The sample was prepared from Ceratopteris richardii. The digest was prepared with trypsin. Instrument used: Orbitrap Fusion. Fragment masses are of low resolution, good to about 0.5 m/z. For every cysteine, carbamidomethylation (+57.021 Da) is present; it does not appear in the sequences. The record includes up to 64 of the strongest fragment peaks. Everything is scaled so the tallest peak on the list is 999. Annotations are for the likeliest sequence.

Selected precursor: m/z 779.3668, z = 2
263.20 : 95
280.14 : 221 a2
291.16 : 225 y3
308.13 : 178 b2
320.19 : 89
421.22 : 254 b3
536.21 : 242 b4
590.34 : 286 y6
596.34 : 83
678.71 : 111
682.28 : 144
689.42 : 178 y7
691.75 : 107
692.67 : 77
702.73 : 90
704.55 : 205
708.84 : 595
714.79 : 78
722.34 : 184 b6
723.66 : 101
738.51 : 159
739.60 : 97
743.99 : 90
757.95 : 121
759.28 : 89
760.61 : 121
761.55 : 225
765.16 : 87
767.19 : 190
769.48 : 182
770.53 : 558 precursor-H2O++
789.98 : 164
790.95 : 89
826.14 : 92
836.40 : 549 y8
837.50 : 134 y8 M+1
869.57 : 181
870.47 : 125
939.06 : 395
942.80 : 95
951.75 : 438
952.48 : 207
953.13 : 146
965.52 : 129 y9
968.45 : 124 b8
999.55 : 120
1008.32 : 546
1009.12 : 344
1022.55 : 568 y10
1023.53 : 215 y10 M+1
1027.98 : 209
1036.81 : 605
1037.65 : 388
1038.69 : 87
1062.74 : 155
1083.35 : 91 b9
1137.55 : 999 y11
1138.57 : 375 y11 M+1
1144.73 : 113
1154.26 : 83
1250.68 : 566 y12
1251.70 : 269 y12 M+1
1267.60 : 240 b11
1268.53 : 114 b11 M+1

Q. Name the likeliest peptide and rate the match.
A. CFIDGEFVDAISGK, probability 0.99

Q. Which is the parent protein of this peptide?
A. Aldehyde dehydrogenase domain-containing protein (KP509_24G037400, A0A8T2RTV5), residues 26 to 39.

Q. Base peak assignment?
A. Assignment for m/z 1137.55: y11, i.e. the last 11 residues (DGEFVDAISGK), charge 1+.

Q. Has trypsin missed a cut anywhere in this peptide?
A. It has none.